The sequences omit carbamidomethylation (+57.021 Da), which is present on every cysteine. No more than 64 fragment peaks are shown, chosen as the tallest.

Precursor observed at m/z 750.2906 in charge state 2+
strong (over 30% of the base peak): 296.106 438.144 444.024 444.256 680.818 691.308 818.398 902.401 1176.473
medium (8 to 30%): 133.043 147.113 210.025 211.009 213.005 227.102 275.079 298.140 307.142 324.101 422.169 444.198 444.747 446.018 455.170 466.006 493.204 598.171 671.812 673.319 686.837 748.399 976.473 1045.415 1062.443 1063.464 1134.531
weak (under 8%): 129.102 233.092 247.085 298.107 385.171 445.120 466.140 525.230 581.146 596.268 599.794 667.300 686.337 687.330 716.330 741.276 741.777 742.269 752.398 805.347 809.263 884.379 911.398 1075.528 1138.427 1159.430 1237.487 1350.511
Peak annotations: [(129.102, "y1-18"), (133.043, "a1"), (147.113, "y1"), (247.085, "int NC-28"), (275.079, "int NC"), (296.106, "a2"), (307.142, "y2"), (324.101, "b2"), (385.171, "int PTAD"), (422.169, "y3"), (438.144, "b3"), (493.204, "y4"), (581.146, "b4-17"), (596.268, "int PNPTAD"), (598.171, "b4"), (691.308, "y6"), (741.276, "prec-18^2"), (741.777, "prec-17^2"), (805.347, "y7"), (809.263, "b6"), (884.379, "y8-18"), (902.401, "y8"), (1045.415, "y9-17"), (1062.443, "y9"), (1159.430, "y10-17"), (1176.473, "y10")]
Plausible peptides: {"CYNCPNPTADCK": "near certain, 99%"}
Precursor mass error: +1.8 ppm; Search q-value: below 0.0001; Protein: CD59 glycoprotein (CD59, P13987); Position in protein: 28-39; Peptide ends: one end was not made by the enzyme; Stretches of unproven order: C1-Y2, P7-T8

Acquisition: The sample under study is from Homo sapiens. Sample details: material: tracheal aspirate; clinical group: intubated premature infant with lung injury. The protease here was trypsin. Setup: Q Exactive, HCD.